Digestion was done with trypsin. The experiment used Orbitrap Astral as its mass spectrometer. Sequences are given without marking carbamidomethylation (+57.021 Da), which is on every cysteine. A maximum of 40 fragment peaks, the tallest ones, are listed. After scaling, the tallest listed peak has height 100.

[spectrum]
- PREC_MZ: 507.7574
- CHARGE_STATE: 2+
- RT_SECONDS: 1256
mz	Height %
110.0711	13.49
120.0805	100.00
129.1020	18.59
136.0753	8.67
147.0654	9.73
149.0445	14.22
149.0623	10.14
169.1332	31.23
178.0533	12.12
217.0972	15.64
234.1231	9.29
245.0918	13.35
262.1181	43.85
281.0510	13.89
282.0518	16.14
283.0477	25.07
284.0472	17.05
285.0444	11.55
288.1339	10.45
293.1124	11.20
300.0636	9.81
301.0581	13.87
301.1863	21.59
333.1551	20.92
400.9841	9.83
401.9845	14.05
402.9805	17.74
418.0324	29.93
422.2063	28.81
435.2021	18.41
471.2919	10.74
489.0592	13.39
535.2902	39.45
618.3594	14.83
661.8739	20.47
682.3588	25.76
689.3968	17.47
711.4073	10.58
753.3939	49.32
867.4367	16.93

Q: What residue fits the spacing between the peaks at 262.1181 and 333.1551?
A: Taking the difference yields 71.0370, in agreement with alanine (A), residue mass 71.0371.

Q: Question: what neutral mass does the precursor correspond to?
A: Result 1013.500 Da; calc: (m/z − 1.00728) × 2.

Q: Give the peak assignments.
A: 120.0805 immonium F | 129.1020 y1-18 | 234.1231 a2 | 245.0918 b2-17 | 262.1181 b2 | 333.1551 b3 | 422.2063 y3 | 471.2919 y4-64 | 535.2902 y4 | 618.3594 y5-64 | 682.3588 y5 | 689.3968 y6-64 | 753.3939 y6 | 867.4367 y7

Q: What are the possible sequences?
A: FNAFIM[+15.9949]QK, probability 99%

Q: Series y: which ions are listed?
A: y3, y4, y5, y6 and y7.

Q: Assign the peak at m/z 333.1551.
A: The peak at m/z 333.1551 comes from b3, that is, the first 3 residues (FNA), charge 1+.